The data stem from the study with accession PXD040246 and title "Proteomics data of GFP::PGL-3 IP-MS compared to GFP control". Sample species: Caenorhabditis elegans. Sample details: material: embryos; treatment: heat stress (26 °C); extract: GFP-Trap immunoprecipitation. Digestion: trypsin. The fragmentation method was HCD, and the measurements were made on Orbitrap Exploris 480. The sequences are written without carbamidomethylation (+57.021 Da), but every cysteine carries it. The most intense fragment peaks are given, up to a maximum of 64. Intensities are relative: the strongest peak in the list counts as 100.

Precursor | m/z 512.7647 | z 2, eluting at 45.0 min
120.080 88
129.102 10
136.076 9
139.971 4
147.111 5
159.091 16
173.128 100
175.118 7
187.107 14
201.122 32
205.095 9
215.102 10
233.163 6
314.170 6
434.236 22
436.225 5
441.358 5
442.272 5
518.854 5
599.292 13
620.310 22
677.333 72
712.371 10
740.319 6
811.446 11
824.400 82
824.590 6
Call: SLFGWSATR 99%
Modifications: none
Chemical formula: C47H69N13O13
Calculated monoisotopic mass: 1023.5138 Da
Mass error: +1.0 ppm
Explained intensity: 77%
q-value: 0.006
Protein: Aminopeptidase ltah-1.1 (ltah-1.1, G5EFT4)
Location: 574-582
Precursor neutral mass: 1023.515 Da
Order not fixed by the main ion series: S1-L2, S6-T8
Peak identities:
173.128 a2
120.080 imm F
824.400 y7
677.333 y6
201.122 b2
620.310 y5
434.236 y4
159.091 imm W
205.095 internal FG
175.118 y1